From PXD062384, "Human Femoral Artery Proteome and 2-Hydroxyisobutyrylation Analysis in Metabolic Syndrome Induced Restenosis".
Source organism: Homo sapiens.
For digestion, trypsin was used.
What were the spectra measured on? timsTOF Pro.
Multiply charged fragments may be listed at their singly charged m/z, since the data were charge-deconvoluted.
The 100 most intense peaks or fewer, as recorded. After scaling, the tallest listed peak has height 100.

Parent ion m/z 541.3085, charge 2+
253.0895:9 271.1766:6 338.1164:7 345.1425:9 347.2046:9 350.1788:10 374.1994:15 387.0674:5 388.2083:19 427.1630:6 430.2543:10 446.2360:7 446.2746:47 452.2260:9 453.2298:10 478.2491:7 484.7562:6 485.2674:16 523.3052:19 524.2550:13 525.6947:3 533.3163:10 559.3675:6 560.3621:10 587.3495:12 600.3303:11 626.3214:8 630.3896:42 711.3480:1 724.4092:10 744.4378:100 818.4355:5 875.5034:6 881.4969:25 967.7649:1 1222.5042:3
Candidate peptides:
- LSHNAIASLR | 85%
Elemental formula: C46H80N16O14
Mass error: -1.4 ppm
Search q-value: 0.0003
Observed mass: 1080.602 Da
Annotated peaks: 446.2746 -> y(4), 630.3896 -> y(6), 744.4378 -> y(7), 881.4969 -> y(8), 452.2260 -> b(4), 271.1766 -> y(2)-NH3